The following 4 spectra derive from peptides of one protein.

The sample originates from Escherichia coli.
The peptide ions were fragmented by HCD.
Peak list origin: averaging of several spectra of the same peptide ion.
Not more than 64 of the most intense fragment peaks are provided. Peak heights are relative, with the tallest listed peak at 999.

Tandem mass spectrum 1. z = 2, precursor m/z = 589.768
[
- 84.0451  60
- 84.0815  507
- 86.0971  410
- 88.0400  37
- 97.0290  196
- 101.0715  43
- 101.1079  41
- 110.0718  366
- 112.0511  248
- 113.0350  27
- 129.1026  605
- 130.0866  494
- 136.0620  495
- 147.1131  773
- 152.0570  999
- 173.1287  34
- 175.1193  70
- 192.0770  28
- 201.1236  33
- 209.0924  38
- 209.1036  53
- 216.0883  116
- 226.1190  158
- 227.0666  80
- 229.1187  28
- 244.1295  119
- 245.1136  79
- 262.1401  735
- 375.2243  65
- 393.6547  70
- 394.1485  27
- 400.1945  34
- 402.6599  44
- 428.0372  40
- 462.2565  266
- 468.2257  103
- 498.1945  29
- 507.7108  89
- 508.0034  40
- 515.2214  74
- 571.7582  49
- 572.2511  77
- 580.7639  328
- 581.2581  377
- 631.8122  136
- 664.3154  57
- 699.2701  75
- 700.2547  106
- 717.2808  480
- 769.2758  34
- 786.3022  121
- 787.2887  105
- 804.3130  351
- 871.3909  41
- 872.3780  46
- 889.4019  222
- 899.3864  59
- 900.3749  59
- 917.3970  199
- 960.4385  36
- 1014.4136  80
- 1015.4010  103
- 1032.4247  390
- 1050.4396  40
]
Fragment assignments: 84.0451 -> immonium Q-NH3 | 84.0815 -> immonium K-NH3 | 86.0971 -> immonium L/I | 88.0400 -> immonium D | 101.0715 -> a1 | 101.1079 -> immonium K | 129.1026 -> y1-H2O | 130.0866 -> y1-NH3 | 147.1131 -> y1 | 173.1287 -> int(SL-CO) | 201.1236 -> int(SL) | 227.0666 -> b2-NH3 | 229.1187 -> int(LD) | 244.1295 -> y2-H2O | 245.1136 -> y2-NH3 | 262.1401 -> y2 | 375.2243 -> y3 | 393.6547 -> b7-H2O 2+ | 394.1485 -> b7-NH3 2+ | 400.1945 -> b3 | 402.6599 -> b7 2+ | 462.2565 -> y4 | 468.2257 -> y8 2+ | 498.1945 -> b4-NH3 | 507.7108 -> b9-H2O 2+ | 515.2214 -> b4 | 580.7639 -> parent-H2O 2+ | 581.2581 -> parent-NH3 2+ | 664.3154 -> y6 | 699.2701 -> b6-H2O | 700.2547 -> b6-NH3 | 717.2808 -> b6 | 786.3022 -> b7-H2O | 787.2887 -> b7-NH3 | 804.3130 -> b7 | 889.4019 -> a8 | 899.3864 -> b8-H2O | 900.3749 -> b8-NH3 | 917.3970 -> b8 | 1014.4136 -> b9-H2O | 1015.4010 -> b9-NH3 | 1032.4247 -> b9
Possible identities: {"QDRDSDSLDK": 0.99}

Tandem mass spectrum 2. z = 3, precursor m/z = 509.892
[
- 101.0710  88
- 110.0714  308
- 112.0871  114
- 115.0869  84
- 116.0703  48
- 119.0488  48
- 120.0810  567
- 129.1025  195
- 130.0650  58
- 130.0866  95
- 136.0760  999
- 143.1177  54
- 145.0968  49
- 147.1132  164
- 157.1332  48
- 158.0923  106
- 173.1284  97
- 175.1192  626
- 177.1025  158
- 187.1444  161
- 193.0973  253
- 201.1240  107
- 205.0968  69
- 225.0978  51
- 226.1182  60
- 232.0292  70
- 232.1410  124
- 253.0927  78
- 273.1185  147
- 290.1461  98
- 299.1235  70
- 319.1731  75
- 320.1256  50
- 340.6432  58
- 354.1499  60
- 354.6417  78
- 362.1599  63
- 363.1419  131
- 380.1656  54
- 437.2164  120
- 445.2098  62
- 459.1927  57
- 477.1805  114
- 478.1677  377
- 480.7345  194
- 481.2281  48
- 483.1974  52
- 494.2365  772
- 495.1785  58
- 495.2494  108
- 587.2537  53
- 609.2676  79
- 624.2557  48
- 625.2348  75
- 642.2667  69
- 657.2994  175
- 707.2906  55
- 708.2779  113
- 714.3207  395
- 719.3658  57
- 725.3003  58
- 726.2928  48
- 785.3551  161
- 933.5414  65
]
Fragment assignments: 101.0710 -> a1 | 110.0714 -> immonium H | 112.0871 -> immonium R-NH3 | 120.0810 -> immonium F | 136.0760 -> immonium Y | 158.0923 -> y1-NH3 | 175.1192 -> y1 | 177.1025 -> int(GF-CO) | 205.0968 -> int(GF) | 225.0978 -> b2-H2O | 253.0927 -> int(HD) | 273.1185 -> y2-NH3 | 290.1461 -> y2 | 320.1256 -> int(GFD) | 362.1599 -> b3-H2O | 363.1419 -> b3-NH3 | 380.1656 -> b3 | 437.2164 -> y3 | 477.1805 -> b4-H2O | 478.1677 -> b4-NH3 | 494.2365 -> y4 | 624.2557 -> b5-H2O | 625.2348 -> b5-NH3 | 642.2667 -> b5 | 657.2994 -> y5 | 714.3207 -> y6 | 725.3003 -> b6-H2O | 726.2928 -> b6-NH3 | 785.3551 -> y7
Possible identities: {"QNHDFTAGYGFDR": 0.99}

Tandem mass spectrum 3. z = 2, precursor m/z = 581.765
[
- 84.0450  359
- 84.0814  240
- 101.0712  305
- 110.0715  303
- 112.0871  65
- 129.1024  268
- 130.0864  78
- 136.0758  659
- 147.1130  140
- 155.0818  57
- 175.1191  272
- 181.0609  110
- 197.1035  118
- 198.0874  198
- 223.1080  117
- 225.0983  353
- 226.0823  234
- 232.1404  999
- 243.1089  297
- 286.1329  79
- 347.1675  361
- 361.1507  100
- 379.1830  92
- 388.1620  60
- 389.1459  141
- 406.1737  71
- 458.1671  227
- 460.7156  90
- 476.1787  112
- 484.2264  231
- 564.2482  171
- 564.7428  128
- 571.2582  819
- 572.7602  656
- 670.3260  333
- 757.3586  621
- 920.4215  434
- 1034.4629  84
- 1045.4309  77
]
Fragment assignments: 84.0450 -> immonium Q-NH3 | 101.0712 -> a1 | 110.0715 -> immonium H | 112.0871 -> immonium R-NH3 | 136.0758 -> immonium Y | 175.1191 -> y1 | 225.0983 -> b2-H2O | 226.0823 -> b2-NH3 | 232.1404 -> y2 | 243.1089 -> b2 | 286.1329 -> y5 2+ | 347.1675 -> y3 | 379.1830 -> y7 2+ | 388.1620 -> b3-H2O | 389.1459 -> b3-NH3 | 406.1737 -> b3 | 460.7156 -> y8 2+ | 476.1787 -> b4-NH3 | 484.2264 -> y4 | 571.2582 -> y5 | 572.7602 -> parent-H2O 2+ | 670.3260 -> y6 | 757.3586 -> y7 | 920.4215 -> y8 | 1034.4629 -> y9
Possible identities: {"QNYSVSHN(+0.98)GR": 0.99}

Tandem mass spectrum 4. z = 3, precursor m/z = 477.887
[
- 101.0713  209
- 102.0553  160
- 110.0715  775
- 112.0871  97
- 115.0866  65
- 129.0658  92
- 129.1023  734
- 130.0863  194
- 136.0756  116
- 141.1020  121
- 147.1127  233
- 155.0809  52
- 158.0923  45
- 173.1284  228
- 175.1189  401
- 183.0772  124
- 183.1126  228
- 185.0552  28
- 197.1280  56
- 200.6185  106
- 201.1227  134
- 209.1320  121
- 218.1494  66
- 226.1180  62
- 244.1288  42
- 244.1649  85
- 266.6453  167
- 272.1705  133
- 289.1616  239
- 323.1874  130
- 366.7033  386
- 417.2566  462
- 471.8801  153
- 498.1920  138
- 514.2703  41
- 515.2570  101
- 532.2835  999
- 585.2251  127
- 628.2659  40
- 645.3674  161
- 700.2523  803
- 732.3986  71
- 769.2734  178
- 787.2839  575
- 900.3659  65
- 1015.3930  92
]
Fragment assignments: 112.0871 -> immonium R-NH3 | 158.0923 -> y1-NH3 | 173.1284 -> int(SL-CO) | 175.1189 -> y1 | 183.1126 -> int(SL-H2O) | 200.6185 -> y3-NH3 2+ | 201.1227 -> int(SL) | 209.1320 -> y3 2+ | 244.1288 -> int(DK) | 266.6453 -> y4 2+ | 289.1616 -> y2 | 323.1874 -> y5 2+ | 366.7033 -> y6 2+ | 417.2566 -> y3 | 471.8801 -> parent-H2O 3+ | 498.1920 -> b4 | 514.2703 -> y4-H2O | 515.2570 -> y4-NH3 | 532.2835 -> y4 | 585.2251 -> b5 | 645.3674 -> y5 | 700.2523 -> b6 | 732.3986 -> y6 | 769.2734 -> b7-H2O | 787.2839 -> b7 | 900.3659 -> b8 | 1015.3930 -> b9
Possible identities: {"Q(-17.03)DRDSDSLDKNR": 0.99}

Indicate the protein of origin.
Colicin I receptor (cirA, P17315).

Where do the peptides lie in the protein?
QNHDFTAGYGFDR (247-259), QDRDSDSLDK (260-269), QDRDSDSLDKNR (260-271), QNYSVSHNGR (275-284).

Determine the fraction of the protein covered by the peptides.
Sequence coverage: 35/663 residues, 5%.